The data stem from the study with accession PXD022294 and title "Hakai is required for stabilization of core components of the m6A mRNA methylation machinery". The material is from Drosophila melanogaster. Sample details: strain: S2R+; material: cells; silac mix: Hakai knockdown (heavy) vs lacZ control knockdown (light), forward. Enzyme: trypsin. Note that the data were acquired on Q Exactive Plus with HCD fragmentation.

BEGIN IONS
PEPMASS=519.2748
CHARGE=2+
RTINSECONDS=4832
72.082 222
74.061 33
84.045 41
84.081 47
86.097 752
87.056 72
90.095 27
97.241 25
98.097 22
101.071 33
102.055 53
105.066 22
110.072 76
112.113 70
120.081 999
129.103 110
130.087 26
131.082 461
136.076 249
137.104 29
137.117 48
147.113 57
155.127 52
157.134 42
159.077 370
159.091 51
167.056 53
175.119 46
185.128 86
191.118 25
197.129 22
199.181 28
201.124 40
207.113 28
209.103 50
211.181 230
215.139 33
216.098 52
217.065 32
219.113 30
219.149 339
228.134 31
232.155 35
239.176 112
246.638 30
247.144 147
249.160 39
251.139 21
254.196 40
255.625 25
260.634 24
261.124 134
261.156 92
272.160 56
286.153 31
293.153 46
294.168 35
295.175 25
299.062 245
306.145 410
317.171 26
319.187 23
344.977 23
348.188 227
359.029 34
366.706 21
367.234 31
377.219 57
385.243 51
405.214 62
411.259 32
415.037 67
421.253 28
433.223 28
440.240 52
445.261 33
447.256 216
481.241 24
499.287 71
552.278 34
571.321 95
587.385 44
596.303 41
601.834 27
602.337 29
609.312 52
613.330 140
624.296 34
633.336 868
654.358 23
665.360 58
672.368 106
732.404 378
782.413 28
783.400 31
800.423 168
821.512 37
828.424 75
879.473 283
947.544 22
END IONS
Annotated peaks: 72.082 -> imm V, 84.081 -> imm K-NH3, 120.081 -> imm F, 129.103 -> y1-H2O, 130.087 -> y1-NH3, 131.082 -> a2, 147.113 -> y1, 159.077 -> b2, 159.091 -> imm W, 191.118 -> internal-AF-CO, 219.113 -> internal-AF, 219.149 -> internal-FV-CO, 247.144 -> internal-FV, 261.156 -> y3, 286.153 -> internal-VW, 306.145 -> b3, 317.171 -> y6^2+, 348.188 -> y4, 366.706 -> y7^2+, 377.219 -> a4, 405.214 -> b4, 433.223 -> internal-FVW, 440.240 -> y8^2+, 447.256 -> y5, 633.336 -> y6, 732.404 -> y7, 879.473 -> y8
Best candidate: SAFVWVSGGK, secure, 99%
Modifications: none
Intensity explained: 54%
Bond coverage: 7 of 9
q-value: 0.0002
Species: Drosophila melanogaster
Precursor neutral mass: 1036.535 Da
Order not fixed by the main ion series: S1-A2